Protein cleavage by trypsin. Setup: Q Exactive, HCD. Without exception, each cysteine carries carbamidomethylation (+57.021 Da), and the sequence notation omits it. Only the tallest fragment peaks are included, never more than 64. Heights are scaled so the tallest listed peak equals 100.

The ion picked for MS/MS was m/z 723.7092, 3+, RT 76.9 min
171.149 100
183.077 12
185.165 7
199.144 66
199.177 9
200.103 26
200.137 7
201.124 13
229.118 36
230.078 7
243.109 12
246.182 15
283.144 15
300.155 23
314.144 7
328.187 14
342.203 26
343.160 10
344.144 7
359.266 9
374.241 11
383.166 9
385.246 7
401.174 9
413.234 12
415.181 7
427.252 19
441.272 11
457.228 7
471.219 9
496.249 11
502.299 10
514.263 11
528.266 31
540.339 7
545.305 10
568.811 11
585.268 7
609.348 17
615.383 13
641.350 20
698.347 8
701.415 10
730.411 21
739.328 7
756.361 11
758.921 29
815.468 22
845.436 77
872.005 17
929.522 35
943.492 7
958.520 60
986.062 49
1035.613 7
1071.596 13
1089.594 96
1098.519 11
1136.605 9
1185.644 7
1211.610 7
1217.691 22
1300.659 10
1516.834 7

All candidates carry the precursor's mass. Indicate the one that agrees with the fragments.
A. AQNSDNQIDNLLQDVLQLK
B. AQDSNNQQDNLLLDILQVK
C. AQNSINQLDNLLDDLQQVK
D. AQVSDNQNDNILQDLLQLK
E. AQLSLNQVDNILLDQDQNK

Select C (AQNSINQLDNLLDDLQQVK).

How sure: 99%
Peaks accounted for:
183.077	b2-NH3
200.103	b2
246.182	y2
314.144	b3
342.203	int LLD
343.160	int LDN
344.144	int LDD
374.241	y3
383.166	b4-H2O
401.174	b4
457.228	int LLDD
471.219	int NQLD
496.249	b5-H2O
502.299	y4
514.263	b5
615.383	y5
730.411	y6
756.361	b7
845.436	y7
958.520	y8
1071.596	y9
1098.519	b10
1185.644	y10
1211.610	b11
Probably co-isolated: VVIDLIDAIKPGAINYDLVK/3 at m/z 723.76, with b2 199.144, y3 359.266, b4 427.252, b5 540.339, y10 1089.594, y11 1217.691, y14 1516.834